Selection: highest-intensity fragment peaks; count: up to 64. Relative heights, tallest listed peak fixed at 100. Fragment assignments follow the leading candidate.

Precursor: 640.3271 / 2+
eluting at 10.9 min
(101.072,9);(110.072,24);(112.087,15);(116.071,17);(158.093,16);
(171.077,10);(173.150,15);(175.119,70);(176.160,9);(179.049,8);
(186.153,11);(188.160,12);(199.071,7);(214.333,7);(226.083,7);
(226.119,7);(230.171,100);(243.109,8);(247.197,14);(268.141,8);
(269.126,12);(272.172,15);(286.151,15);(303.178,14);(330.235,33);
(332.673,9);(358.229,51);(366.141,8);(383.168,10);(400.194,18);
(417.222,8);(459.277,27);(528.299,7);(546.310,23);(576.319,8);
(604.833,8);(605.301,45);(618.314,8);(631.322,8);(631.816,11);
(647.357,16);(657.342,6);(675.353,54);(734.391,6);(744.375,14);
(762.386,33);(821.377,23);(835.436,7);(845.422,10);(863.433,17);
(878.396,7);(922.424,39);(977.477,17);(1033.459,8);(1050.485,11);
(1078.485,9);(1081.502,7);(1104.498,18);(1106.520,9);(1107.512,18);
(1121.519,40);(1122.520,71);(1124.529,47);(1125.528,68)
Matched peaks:
y1	175.119
y2	303.178
y3	417.222
y5	605.301
y7	821.377
y8	922.424
b1	358.229
b2	459.277
b3	546.310
b4	675.353
b5	762.386
b6	863.433
b7	977.477
y1-NH3	158.093
y2-NH3	286.151
y3-NH3	400.194
b3-H2O	528.299
b4-H2O	657.342
b5-H2O	744.375
b6-H2O	845.422
a1	330.235
a4	647.357
a5	734.391
a6	835.436
p-H2O++	631.322
p-NH3++	631.816
int. NQ	243.109
immonium Q	101.072
immonium R-NH3	112.087
cleaved tag	230.171
Possible identities:
1. (+229.16)-QTSESTNQR | confident
Molecular formula: C47[13C]4H87N16[15N]O21
Precursor error: +2.3 ppm
Intensity explained: 57%
Protein match: Transmembrane emp24 domain-containing protein 9 (Tmed9, Q99KF1)
Residues: 194-202
Species: Mus musculus
Observed mass: 1278.640 Da
Order not shown by the fragments: none

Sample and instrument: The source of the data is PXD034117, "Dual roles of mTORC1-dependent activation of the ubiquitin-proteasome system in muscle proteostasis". Sample origin: Mus musculus. Sample conditions: material: skeletal muscle. Enzyme: trypsin. Acquisition was done on Q Exactive HF.